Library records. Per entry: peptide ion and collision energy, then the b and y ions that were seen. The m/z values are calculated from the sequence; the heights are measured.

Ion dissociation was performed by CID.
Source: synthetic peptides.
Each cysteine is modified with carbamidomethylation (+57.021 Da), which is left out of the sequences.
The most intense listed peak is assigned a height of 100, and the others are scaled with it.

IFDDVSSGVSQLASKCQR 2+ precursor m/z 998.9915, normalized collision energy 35
[1822.864, 8] b17
[1736.823, 7] y16
[1694.805, 1] b16
[1621.796, 4] y15
[1534.775, 6] b15
[1506.769, 3] y14
[1407.701, 54] y13
[1320.669, 45] y12
[1319.648, 5] b13
[1248.611, 9] b12
[1233.637, 45] y11
[1176.615, 19] y10
[1135.527, 8] b11
[1077.547, 100] y9
[1007.468, 1] b10
[990.515, 64] y8
[942.449, 20] y17^2
[920.436, 15] b9
[911.936, 6] b17^2
[868.915, 29] y16^2
[862.456, 56] y7
[821.368, 5] b8
[811.402, 56] y15^2
[764.346, 1] b7
[753.888, 47] y14^2
[749.372, 66] y6
[704.354, 34] y13^2
[678.335, 72] y5
[677.314, 10] b6
[660.838, 9] y12^2
[617.322, 4] y11^2
[591.303, 21] y4
[590.282, 7] b5
[539.277, 5] y9^2
[491.214, 8] b4
[463.208, 28] y3
[376.187, 7] b3
[303.178, 4] y2

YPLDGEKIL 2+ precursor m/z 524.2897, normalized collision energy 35
[916.477, 21] b8
[884.509, 9] y8
[803.393, 28] b7
[787.456, 37] y7
[675.298, 14] b6
[674.372, 29] y6
[559.345, 19] y5
[546.256, 1] b5
[502.324, 54] y4
[489.234, 21] b4
[458.742, 100] b8^2
[442.758, 85] y8^2
[402.200, 13] b7^2
[394.232, 6] y7^2
[374.207, 10] b3
[373.281, 7] y3
[280.176, 2] y5^2
[261.123, 11] b2
[245.186, 13] y2

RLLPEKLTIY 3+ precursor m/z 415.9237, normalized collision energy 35
[863.487, 1] y7
[766.435, 1] y6
[737.467, 1] b6
[637.392, 2] y5
[609.372, 1] b5
[545.331, 2] y9^2
[532.845, 100] b9^2
[509.297, 1] y4
[488.789, 1] y8^2
[480.329, 1] b4
[476.303, 7] b8^2
[432.247, 6] y7^2
[425.779, 1] b7^2
[396.213, 1] y3
[383.277, 14] b3
[369.237, 1] b6^2
[319.200, 1] y5^2
[305.190, 1] b5^2
[295.165, 2] y2
[270.192, 2] b2
[240.668, 1] b4^2
[192.142, 1] b3^2
[182.081, 24] y1

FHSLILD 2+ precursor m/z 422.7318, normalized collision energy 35
[711.419, 100] b6
[697.388, 1] y6
[598.335, 62] b5
[560.329, 2] y5
[485.251, 3] b4
[473.297, 1] y4
[372.167, 1] b3
[360.213, 3] y3
[356.213, 39] b6^2
[349.198, 1] y6^2
[299.671, 1] b5^2
[285.135, 2] b2
[247.129, 44] y2
[243.129, 1] b4^2
[134.045, 32] y1

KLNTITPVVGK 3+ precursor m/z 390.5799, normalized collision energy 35
[928.546, 1] y9
[814.503, 1] y8
[713.456, 1] y7
[671.409, 17] b6
[600.372, 100] y6
[570.361, 18] b5
[521.319, 40] y10^2
[512.313, 4] b10^2
[499.324, 60] y5
[483.803, 5] b9^2
[464.777, 5] y9^2
[457.277, 26] b4
[434.269, 2] b8^2
[407.755, 6] y8^2
[402.271, 2] y4
[384.734, 97] b7^2
[357.231, 4] y7^2
[356.229, 3] b3
[336.208, 46] b6^2
[303.203, 3] y3
[300.689, 16] y6^2
[285.684, 61] b5^2
[250.166, 32] y5^2
[242.186, 4] b2
[229.142, 3] b4^2
[204.134, 1] y2
[152.105, 1] y3^2
[147.113, 5] y1

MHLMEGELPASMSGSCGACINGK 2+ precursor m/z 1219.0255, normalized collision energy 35
[1924.820, 4] y19
[1846.759, 5] b18
[1795.777, 13] y18
[1775.722, 1] b17
[1738.756, 3] y17
[1718.700, 2] b16
[1609.713, 16] y16
[1558.670, 2] b15
[1496.629, 100] y15
[1471.638, 2] b14
[1414.616, 6] b13
[1399.576, 4] y14
[1328.539, 16] y13
[1327.584, 6] b12
[1241.507, 7] y12
[1196.544, 6] b11
[1153.505, 5] y22^2
[1145.973, 3] b22^2
[1117.462, 3] b21^2
[1110.467, 19] y11
[1109.512, 11] b10
[1084.976, 6] y21^2
[1038.475, 3] b9
[1023.435, 9] y10
[1003.898, 1] b19^2
[966.413, 4] y9
[962.914, 1] y19^2
[941.422, 70] b8
[898.392, 1] y18^2
[888.365, 1] b17^2
[879.381, 4] y8
[828.338, 22] b7
[805.360, 1] y16^2
[748.818, 1] y15^2
[736.323, 1] b14^2
[719.350, 3] y7
[700.292, 1] y14^2
[699.295, 2] b6
[664.296, 1] b12^2
[662.329, 1] y6
[642.274, 7] b5
[621.257, 1] y12^2
[591.292, 3] y5
[555.737, 1] y11^2
[513.231, 2] b4
[431.261, 1] y4
[382.191, 4] b3

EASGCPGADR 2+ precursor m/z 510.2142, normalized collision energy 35
[845.309, 3] b9
[819.341, 29] y8
[732.309, 18] y7
[730.282, 1] b8
[675.288, 15] y6
[659.245, 4] b7
[602.224, 6] b6
[515.257, 100] y5
[505.171, 1] b5
[418.204, 20] y4
[410.174, 40] y8^2
[366.658, 4] y7^2
[361.183, 15] y3
[345.140, 12] b4
[338.148, 17] y6^2
[290.146, 29] y2
[288.119, 6] b3
[258.132, 3] y5^2
[201.087, 10] b2
[175.119, 20] y1

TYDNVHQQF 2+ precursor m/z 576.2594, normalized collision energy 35
[1050.464, 1] y8
[986.433, 15] b8
[887.401, 76] y7
[858.374, 8] b7
[772.374, 13] y6
[730.315, 6] b6
[658.331, 7] y5
[593.257, 12] b5
[559.262, 100] y4
[494.188, 35] b4
[493.720, 68] b8^2
[444.204, 3] y7^2
[429.691, 4] b7^2
[422.203, 4] y3
[380.145, 10] b3
[329.669, 1] y5^2
[294.145, 4] y2
[280.135, 2] y4^2
[265.118, 19] b2
[166.086, 8] y1

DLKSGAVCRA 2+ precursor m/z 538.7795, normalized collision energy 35
[987.504, 1] b9
[961.525, 1] y9
[848.441, 18] y8
[831.403, 3] b8
[720.346, 75] y7
[671.372, 6] b7
[633.314, 100] y6
[576.292, 17] y5
[572.304, 7] b6
[505.255, 24] y4
[501.267, 4] b5
[494.256, 7] b9^2
[336.190, 1] b7^2
[288.650, 1] y5^2
[286.656, 1] b6^2

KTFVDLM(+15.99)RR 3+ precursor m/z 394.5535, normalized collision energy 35
[851.433, 1] b7
[805.435, 1] y6
[706.366, 1] y5
[704.398, 1] b6
[591.340, 6] y4
[591.314, 6] b5
[527.279, 100] y8^2
[504.271, 11] b8^2
[476.755, 32] y7^2
[426.220, 1] b7^2
[403.221, 2] y6^2
[353.687, 1] y5^2
[352.703, 1] b6^2
[331.220, 1] y2
[296.173, 51] y4^2
[296.160, 51] b5^2
[239.631, 1] y3^2
[230.150, 1] b2
[189.113, 1] b3^2
[175.119, 1] y1
[166.114, 1] y2^2

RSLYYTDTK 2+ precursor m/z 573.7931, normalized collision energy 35
[1000.473, 29] b8
[990.478, 5] y8
[903.446, 2] y7
[899.426, 89] b7
[790.362, 3] y6
[784.399, 16] b6
[683.351, 25] b5
[627.298, 7] y5
[520.288, 19] b4
[500.740, 3] b8^2
[495.743, 1] y8^2
[464.235, 8] y4
[452.227, 1] y7^2
[450.217, 1] b7^2
[392.703, 1] b6^2
[363.187, 6] y3
[357.224, 4] b3
[342.179, 1] b5^2
[314.153, 1] y5^2
[260.648, 1] b4^2
[248.160, 100] y2
[244.140, 1] b2
[232.621, 1] y4^2

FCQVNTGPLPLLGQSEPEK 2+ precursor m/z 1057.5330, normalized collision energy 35
[1967.953, 1] b18
[1838.911, 1] b17
[1806.960, 2] y17
[1741.858, 18] b16
[1678.901, 8] y16
[1612.815, 2] b15
[1579.833, 34] y15
[1525.783, 6] b14
[1465.790, 29] y14
[1397.725, 2] b13
[1364.742, 79] y13
[1340.703, 15] b12
[1307.721, 48] y12
[1227.619, 9] b11
[1210.668, 13] y11
[1114.535, 1] b10
[1097.584, 100] y10
[1017.482, 22] b9
[1000.531, 44] y9
[904.398, 13] b8
[903.983, 13] y17^2
[887.447, 31] y8
[839.954, 1] y16^2
[807.345, 7] b7
[790.420, 15] y15^2
[774.363, 56] y7
[750.324, 16] b6
[733.398, 11] y14^2
[717.341, 5] y6
[654.364, 1] y12^2
[649.276, 7] b5
[589.283, 14] y5
[549.295, 1] y10^2
[535.233, 17] b4
[502.251, 6] y4
[436.165, 10] b3
[373.208, 23] y3
[308.106, 2] b2

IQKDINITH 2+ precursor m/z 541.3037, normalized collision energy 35
[968.516, 1] y8
[926.531, 28] b8
[840.457, 100] y7
[825.483, 14] b7
[712.399, 51] b6
[712.362, 51] y6
[598.356, 13] b5
[597.336, 18] y5
[485.272, 21] b4
[484.762, 31] y8^2
[484.251, 31] y4
[463.769, 4] b8^2
[420.732, 30] y7^2
[413.245, 2] b7^2
[370.245, 11] b3
[370.208, 11] y3
[299.171, 1] y5^2
[257.124, 14] y2
[243.140, 4] b4^2
[242.150, 35] b2
[156.077, 9] y1